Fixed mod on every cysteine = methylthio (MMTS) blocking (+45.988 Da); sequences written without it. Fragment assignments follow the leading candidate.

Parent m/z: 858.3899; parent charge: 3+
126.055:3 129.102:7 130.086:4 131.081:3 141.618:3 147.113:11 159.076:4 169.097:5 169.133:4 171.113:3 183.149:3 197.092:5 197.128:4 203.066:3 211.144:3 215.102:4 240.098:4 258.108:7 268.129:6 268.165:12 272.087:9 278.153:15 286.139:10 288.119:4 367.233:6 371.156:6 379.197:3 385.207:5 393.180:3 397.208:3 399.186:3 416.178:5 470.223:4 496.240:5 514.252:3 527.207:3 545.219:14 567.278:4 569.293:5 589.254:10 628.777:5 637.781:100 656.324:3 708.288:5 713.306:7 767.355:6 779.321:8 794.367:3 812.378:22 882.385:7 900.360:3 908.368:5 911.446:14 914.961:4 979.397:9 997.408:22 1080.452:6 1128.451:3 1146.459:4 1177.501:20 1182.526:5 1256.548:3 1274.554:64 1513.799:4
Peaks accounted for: 147.113 y1+, 278.153 y2+, 393.180 y3+, 197.092 y3++, 708.288 y6+, 779.321 y7+, 908.368 y8+, 979.397 y9+, 1080.452 y10+, 1177.501 y11+, 589.254 y11++, 1274.554 y12+, 637.781 y12++, 159.076 b2+, 288.119 b3+, 416.178 b4+, 545.219 b5+, 713.306 b7+, 812.378 b8+, 911.446 b9+, 129.102 y1-H2O+, 130.086 y1-NH3+, 1256.548 y12-H2O+, 628.777 y12-H2O++, 527.207 b5-H2O+, 794.367 b8-H2O+, 1182.526 b12-H2O+, 131.081 a2+, 169.097 internal PA, 169.133 internal VP-CO, 171.113 internal AV, 197.128 internal VP, 203.066 internal SD, 240.098 internal EQ-H2O, 258.108 internal EQ, 268.165 internal PAV, 367.233 internal PAVV, 397.208 internal EPAV, 399.186 internal DSVP, 470.223 internal PTAEA, 496.240 internal PPTAE, 567.278 internal PPTAEA, 569.293 internal PAVVSD
Leading candidate: SAEQEPAVVSDSVPPTAEAAEDDMK, probability 0.99
Precursor error: -0.3 ppm
Intensity explained: 79%
Bond coverage: 17 of 24
Protein match: Uncharacterized protein (MARPO_0081s0068, A0A2R6WKH0)

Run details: Organism(s): Marchantia polymorpha. The sample was digested using trypsin. MS instrument: Orbitrap Exploris 480 | fragmentation: HCD.